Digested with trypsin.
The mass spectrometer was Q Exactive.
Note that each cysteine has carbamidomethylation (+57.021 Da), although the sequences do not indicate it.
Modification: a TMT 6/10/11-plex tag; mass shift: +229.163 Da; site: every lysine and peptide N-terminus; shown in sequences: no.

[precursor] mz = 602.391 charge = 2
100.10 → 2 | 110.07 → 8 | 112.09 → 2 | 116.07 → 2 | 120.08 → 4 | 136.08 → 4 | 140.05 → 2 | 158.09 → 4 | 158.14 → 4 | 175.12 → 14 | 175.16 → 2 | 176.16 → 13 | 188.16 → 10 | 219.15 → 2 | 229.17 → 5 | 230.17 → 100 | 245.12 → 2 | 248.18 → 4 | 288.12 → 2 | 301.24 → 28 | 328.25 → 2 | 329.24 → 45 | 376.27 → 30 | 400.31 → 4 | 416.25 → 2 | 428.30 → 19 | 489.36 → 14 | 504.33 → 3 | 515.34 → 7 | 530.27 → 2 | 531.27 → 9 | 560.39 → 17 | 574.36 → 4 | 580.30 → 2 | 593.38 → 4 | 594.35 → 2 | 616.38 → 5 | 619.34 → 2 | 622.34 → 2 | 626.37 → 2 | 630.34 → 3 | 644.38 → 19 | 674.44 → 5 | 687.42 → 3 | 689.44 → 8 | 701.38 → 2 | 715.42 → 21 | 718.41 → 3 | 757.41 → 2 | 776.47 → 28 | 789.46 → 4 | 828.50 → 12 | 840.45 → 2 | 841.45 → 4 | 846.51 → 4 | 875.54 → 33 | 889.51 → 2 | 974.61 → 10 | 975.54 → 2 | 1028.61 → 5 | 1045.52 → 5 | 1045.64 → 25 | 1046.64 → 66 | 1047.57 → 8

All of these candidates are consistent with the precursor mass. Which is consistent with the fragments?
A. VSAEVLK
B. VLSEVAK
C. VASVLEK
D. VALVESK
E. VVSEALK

It's E: VVSEALK. Matched b and y ions by option: 6 for A, 4 for B, 4 for C, 4 for D and 12 for E.

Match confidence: 99%
Peak identities: cleaved tag at 230.17; internal SEA at 288.12; a1 at 301.24; b1 at 329.24; y1 at 376.27; a2 at 400.31; b2 at 428.30; y2 at 489.36; b3 at 515.34; y3 at 560.39; prec-H2O 2+ at 593.38; a4 at 616.38; b4-H2O at 626.37; b4 at 644.38; a5 at 687.42; y4 at 689.44; b5 at 715.42; y5 at 776.47; b6 at 828.50; y6 at 875.54